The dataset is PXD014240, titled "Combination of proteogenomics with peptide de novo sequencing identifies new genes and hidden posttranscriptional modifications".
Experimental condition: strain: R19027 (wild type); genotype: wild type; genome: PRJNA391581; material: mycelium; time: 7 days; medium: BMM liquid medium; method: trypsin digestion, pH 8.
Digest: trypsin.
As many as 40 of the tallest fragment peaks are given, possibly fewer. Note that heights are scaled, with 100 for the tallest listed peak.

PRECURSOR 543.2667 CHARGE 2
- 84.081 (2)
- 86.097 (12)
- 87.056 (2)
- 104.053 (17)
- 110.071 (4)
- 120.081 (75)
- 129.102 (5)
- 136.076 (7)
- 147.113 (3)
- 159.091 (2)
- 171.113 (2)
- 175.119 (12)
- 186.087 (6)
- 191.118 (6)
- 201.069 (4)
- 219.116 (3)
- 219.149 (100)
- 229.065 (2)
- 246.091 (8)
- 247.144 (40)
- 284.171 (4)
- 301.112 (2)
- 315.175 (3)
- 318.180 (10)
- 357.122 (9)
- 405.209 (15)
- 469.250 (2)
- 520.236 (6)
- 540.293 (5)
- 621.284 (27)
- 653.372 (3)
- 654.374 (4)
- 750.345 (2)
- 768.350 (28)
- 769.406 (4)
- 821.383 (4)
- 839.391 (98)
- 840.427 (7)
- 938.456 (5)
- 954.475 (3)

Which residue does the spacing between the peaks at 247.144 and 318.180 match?
The spacing comes out at 71.036. That corresponds to alanine (A), residue mass 71.037.

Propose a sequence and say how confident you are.
FVAFTDTER, near certain

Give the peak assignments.
120.081	imm F
171.113	int VA
175.119	y1
219.149	a2
247.144	b2
318.180	b3
405.209	y3
520.236	y4
621.284	y5
750.345	y6-H2O
768.350	y6
821.383	y7-H2O
839.391	y7
938.456	y8

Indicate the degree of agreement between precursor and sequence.
Compared with the calculated m/z (543.2667), the error amounts to -0.1 ppm.

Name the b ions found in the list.
b2 and b3.